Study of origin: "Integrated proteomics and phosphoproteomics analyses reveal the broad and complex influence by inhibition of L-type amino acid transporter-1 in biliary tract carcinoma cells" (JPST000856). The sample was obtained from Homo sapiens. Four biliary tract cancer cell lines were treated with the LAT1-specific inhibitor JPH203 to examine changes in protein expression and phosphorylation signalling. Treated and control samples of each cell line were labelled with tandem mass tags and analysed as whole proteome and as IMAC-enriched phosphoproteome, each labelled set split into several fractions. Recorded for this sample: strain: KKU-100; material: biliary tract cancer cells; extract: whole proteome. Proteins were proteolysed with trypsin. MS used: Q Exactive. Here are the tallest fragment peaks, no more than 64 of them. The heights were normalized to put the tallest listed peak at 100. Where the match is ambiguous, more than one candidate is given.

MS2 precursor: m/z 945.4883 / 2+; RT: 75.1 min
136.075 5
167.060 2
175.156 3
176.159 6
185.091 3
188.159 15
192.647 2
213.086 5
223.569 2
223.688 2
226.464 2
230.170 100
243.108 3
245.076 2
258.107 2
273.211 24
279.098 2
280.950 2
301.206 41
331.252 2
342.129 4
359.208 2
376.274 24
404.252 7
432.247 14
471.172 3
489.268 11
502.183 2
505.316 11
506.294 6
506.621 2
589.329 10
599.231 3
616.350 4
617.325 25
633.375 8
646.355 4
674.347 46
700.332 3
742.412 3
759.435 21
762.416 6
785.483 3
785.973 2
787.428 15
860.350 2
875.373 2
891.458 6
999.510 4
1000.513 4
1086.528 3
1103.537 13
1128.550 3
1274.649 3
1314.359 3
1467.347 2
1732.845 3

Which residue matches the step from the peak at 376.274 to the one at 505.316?
Here the gap is 129.042, a match for glutamate (E) with its residue mass of 129.043.

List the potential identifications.
(+229.16)-AMGQGLPDEEQEK(+229.16) (secure)

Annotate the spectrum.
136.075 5 ?
167.060 2 ?
175.156 3 ?
176.159 6 ?
185.091 3 int PD-CO
188.159 15 ?
192.647 2 ?
213.086 5 int PD
223.569 2 ?
223.688 2 ?
226.464 2 ?
230.170 100 intact tag
243.108 3 int GQG
245.076 2 int DE
258.107 2 int EQ
273.211 24 a1+
279.098 2 ?
280.950 2 ?
301.206 41 b1+
331.252 2 ?
342.129 4 int PDE
359.208 2 ?
376.274 24 y1+
404.252 7 a2+
432.247 14 b2+
471.172 3 int PDEE
489.268 11 b3+
502.183 2 ?
505.316 11 y2+
506.294 6 ?
506.621 2 ?
589.329 10 a4+
599.231 3 int PDEEQ
616.350 4 y3-NH3+
617.325 25 b4+
633.375 8 y3+
646.355 4 a5+
674.347 46 b5+
700.332 3 ?
742.412 3 ?
759.435 21 a6+
762.416 6 y4+
785.483 3 ?
785.973 2 ?
787.428 15 b6+
860.350 2 ?
875.373 2 ?
891.458 6 y5+
999.510 4 b8+
1000.513 4 b8+ M+1
1086.528 3 ?
1103.537 13 y7+
1128.550 3 b9+
1274.649 3 ?
1314.359 3 ?
1467.347 2 ?
1732.845 3 ?